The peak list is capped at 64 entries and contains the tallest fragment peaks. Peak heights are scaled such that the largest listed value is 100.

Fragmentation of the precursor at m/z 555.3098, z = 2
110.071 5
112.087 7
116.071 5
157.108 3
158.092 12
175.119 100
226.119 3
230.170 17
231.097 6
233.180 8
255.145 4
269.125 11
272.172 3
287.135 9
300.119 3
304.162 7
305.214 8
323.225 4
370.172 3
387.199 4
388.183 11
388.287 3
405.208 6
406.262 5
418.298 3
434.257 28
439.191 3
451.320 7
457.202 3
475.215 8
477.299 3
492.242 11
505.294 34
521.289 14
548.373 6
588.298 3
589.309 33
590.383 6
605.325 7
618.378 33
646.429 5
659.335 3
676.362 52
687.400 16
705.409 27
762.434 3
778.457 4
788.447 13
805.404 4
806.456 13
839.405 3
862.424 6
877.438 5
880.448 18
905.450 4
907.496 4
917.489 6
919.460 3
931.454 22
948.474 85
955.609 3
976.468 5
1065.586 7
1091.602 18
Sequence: (tmtpro)-EALSTER
Est. probability: 99%
Also possible: none in contention
Chemical formula: C40[13C]7H81N11[15N]2O17; Precursor error: +0.1 ppm; Share of listed intensity explained: 57%; Measured neutral mass: 1108.605 Da; Residues whose order the peaks leave open: none
Assigned peaks: [(175.119, "y1"), (304.162, "y2"), (405.208, "y3"), (492.242, "y4"), (605.325, "y5"), (676.362, "y6"), (434.257, "b1"), (505.294, "b2"), (618.378, "b3"), (705.409, "b4"), (806.456, "b5"), (157.108, "y1-H2O"), (158.092, "y1-NH3"), (287.135, "y2-NH3"), (387.199, "y3-H2O"), (388.183, "y3-NH3"), (475.215, "y4-NH3"), (588.298, "y5-NH3"), (659.335, "y6-NH3"), (687.400, "b4-H2O"), (788.447, "b5-H2O"), (917.489, "b6-H2O"), (406.262, "a1"), (477.299, "a2"), (590.383, "a3"), (231.097, "internal-TE"), (112.087, "R-NH3 immonium"), (305.214, "whole tag")]

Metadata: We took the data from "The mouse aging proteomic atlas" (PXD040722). Sample organism: Mus musculus. Experimental condition: strain: C57BL/6J; genotype: wild type; mixed in run: ages 6, 15, 24 and 30 months. The proteins underwent trypsin digestion. Note that the instrument was Orbitrap Fusion Lumos.